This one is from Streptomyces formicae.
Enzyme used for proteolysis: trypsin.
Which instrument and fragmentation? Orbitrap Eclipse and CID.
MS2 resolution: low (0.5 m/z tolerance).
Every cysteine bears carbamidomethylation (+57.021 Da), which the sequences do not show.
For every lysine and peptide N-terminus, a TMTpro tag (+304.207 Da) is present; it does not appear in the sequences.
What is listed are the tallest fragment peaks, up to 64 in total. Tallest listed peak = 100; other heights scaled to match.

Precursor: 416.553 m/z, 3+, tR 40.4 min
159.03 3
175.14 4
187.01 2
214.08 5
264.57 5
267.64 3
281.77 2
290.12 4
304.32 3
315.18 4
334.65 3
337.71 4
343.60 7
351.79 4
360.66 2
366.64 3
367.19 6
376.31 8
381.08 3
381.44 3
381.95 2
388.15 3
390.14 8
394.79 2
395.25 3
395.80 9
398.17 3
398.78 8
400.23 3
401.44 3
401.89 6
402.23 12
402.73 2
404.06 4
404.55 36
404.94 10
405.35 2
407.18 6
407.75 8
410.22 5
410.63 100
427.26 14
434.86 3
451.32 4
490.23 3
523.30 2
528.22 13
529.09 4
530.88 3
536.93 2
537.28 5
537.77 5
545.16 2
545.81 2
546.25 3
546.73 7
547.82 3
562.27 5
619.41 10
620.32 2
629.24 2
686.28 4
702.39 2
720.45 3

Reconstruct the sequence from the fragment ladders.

Precursor (3+) at m/z 416.553: neutral mass 1246.637 Da.

Reading from the C-terminal end, the y series starts at water plus a proton (19.018):
y1 175.14: +156.12 = R
y2 290.12: +114.98 = D
y3 427.26: +137.14 = H
y4 528.22: +100.96 = T
y6 686.28: +158.06 = possibly A + S, or G + T (order not shown)
Subtracting the last y ion from MH+: 561.36 = possibly A + W, or C(+57.02) + P, or E + Q, or R + T, after taking off the terminal +304.21 (order not shown)

For the b series, read from the N-terminus and start from a proton (1.007):
b1 376.31: +375.30 = A with the terminal +304.21
b3 619.41: +243.10 = possibly D + Q, or E + N, or G + W, or R + S (order not shown)
b4 720.45: +101.04 = T

From b 376.31, y 686.28 and the neutral mass: 186.06 = W
From b 619.41, y 686.28 and the neutral mass: 57.04 = G

Record: peptide AWGTTHDR, matched; mass 1246.638 Da, calculated.

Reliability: 99%
What each peak is: 175.14 y1, 290.12 y2, 427.26 y3, 528.22 y4, 686.28 y6, 376.31 b1, 619.41 b3, 720.45 b4, 702.39 b4-H2O, 402.23 b5-H2O++, 410.63 precursor-H2O+++, 529.09 y4 13C, 620.32 b3 13C